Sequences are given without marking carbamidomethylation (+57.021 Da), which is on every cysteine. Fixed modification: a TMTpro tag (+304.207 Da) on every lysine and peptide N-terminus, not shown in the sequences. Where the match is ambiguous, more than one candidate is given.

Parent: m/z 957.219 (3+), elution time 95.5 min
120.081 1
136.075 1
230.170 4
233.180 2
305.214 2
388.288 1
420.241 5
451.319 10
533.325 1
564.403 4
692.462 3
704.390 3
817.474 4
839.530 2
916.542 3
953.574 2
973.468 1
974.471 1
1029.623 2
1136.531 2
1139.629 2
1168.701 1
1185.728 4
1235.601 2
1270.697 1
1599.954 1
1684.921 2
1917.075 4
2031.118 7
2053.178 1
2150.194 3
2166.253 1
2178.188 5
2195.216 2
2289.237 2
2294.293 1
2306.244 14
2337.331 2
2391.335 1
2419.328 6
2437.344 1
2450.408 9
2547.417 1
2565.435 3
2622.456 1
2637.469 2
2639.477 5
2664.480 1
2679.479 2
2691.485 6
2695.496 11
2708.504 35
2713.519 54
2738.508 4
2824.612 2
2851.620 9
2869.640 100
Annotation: {"451.319": "y1+ +K", "564.403": "y2+ +I", "692.462": "y3+ +Q", "839.530": "y4+ +F", "953.574": "y5+ +N", "1270.697": "y8+ +STE", "1684.921": "y12+", "2053.178": "y15+ +VLR", "2166.253": "y16+ +L", "2337.331": "y18+ +GN", "2450.408": "y19+ +L", "420.241": "b1+ +D", "533.325": "b2+ +L", "704.390": "b4+ +GN", "817.474": "b5+ +L", "916.542": "b6+ +V", "1029.623": "b7+ +L", "1185.728": "b8+ +R", "1599.954": "b12+", "1917.075": "b15+ +STE", "2031.118": "b16+ +N", "2178.188": "b17+ +F", "2306.244": "b18+ +Q", "2419.328": "b19+ +I", "1168.701": "b8-NH3+", "2289.237": "b18-NH3+", "2150.194": "a17+", "2391.335": "a19+", "2869.640": "precursor+", "120.081": "imm(F)", "305.214": "intact tag"}
Match: DLGNLVLRPFGLSTENFQIK
Probability correct: 0.99
Runners-up: none
Chemical formula: C119[13C]14H215N29[15N]4O36 | Cleavages seen: 13 of 19 | Protein match: Tetratricopeptide repeat protein 1 (Ttc1, F7ER79) | Residues whose order the peaks leave open: G3-N4, P9-L12, S13-E15

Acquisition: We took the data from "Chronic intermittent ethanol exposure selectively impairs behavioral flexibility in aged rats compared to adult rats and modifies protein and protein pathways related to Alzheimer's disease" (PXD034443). The origin of the sample is Rattus norvegicus. Conditions of this sample: material: hippocampus; time: young adult (8 weeks old at start); tmt mix: ethanol gavage and water gavage rats; fraction: 24. Proteolytic enzyme: trypsin. The instrument in this experiment was Q Exactive HF.